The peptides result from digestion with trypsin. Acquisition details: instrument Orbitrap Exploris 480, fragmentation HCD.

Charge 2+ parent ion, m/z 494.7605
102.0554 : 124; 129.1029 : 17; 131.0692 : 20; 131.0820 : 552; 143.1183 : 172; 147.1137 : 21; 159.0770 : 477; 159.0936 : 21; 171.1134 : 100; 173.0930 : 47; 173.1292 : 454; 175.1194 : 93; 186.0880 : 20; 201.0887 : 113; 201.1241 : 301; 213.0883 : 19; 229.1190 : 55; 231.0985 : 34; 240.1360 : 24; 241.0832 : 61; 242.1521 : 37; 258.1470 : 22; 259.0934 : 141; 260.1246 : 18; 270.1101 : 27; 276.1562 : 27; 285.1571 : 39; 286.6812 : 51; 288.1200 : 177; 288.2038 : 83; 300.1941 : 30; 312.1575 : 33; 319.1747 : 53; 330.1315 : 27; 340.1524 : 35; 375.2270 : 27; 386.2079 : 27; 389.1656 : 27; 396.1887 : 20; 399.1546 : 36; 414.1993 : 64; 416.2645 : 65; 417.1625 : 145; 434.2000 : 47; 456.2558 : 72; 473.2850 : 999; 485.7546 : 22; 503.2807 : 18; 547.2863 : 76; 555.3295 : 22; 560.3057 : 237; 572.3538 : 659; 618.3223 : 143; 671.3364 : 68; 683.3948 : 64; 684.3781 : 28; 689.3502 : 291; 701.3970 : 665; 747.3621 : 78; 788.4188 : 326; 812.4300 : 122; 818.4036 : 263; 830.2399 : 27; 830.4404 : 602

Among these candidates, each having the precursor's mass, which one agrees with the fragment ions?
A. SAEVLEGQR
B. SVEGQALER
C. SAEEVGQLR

The answer is C. Ion matches (b and y): 5 for A, 1 for B and 11 for C.

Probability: 0.99
Assigned peaks: imm E 102.0554 | a_2 131.0820 | b_2 159.0770 | int(AE-CO) 173.0930 | y_1 175.1194 | int(GQ) 186.0880 | int(AE) 201.0887 | int(EV) 229.1190 | int(EE-CO) 231.0985 | int(EE-H2O) 241.0832 | int(QL) 242.1521 | int(EE) 259.0934 | a_3 260.1246 | b_3-H2O 270.1101 | int(VGQ) 285.1571 | y_5++ 286.6812 | b_3 288.1200 | y_2 288.2038 | int(AEE) 330.1315 | a_4 389.1656 | b_4-H2O 399.1546 | int(EVGQ) 414.1993 | y_3 416.2645 | b_4 417.1625 | y_4-NH3 456.2558 | y_4 473.2850 | p-H2O++ 485.7546 | y_5-NH3 555.3295 | y_5 572.3538 | y_6 701.3970 | y_7-H2O 812.4300 | y_7 830.4404
Probably co-isolated: SLVEGGAVEK [z=2] - y_1 147.1137 | b_2 201.1241 | y_2 276.1562 | b_3 300.1941 | y_3 375.2270 | y_5 503.2807 | y_6 560.3057 | y_7 689.3502 | y_8 788.4188